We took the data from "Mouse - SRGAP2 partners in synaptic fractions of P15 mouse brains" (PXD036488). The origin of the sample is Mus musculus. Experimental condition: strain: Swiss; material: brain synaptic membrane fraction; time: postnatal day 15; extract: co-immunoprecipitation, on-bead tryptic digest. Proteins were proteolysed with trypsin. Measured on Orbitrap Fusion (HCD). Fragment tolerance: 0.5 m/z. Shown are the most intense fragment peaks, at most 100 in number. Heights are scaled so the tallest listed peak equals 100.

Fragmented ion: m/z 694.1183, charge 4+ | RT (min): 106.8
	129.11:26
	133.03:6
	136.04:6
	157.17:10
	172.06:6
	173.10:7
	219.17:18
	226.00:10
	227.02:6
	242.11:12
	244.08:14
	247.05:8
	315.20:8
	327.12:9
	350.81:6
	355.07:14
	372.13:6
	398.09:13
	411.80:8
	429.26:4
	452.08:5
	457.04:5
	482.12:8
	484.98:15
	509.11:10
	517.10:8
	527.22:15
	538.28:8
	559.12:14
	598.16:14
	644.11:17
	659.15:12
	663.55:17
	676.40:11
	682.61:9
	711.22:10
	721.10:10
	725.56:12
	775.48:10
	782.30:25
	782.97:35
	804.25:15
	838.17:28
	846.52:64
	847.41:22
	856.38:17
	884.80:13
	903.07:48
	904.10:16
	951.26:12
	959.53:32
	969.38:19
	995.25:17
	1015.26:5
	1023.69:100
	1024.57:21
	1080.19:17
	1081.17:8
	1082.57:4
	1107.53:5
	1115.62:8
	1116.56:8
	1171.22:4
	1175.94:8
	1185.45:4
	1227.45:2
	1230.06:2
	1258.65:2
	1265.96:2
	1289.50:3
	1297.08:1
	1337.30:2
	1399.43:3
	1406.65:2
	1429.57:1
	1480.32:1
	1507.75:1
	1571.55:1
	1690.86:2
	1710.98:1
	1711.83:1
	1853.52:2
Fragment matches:
129.11	b2
136.04	immonium Y
226.00	b3-H2O
244.08	b3
398.09	b5-NH3
517.10	y4
527.22	b6-NH3
598.16	b7-NH3
644.11	y10++
711.22	b8-NH3
725.56	y11++
775.48	y6
782.30	y12++
846.52	y13++
856.38	b10
903.07	y14++
959.53	y15++
969.38	b11
995.25	y16++
1023.69	y17++
1080.19	y18++
1082.57	b12
1115.62	y19++
1171.22	y20-H2O++
1185.45	b22++
Candidate peptides:
1. AGDGNEAIGALIQNYIREIEELRTK, probability 99%
Modifications: none
Molecular formula: C119H197N35O41
Theoretical neutral mass: 2772.4406 Da
Mass error: +1.3 ppm
Matched intensity: 52%
Cleavages seen: 15 of 24
Residues whose order the peaks leave open: A1-G2, G4-E6, I16-I19, R23-K25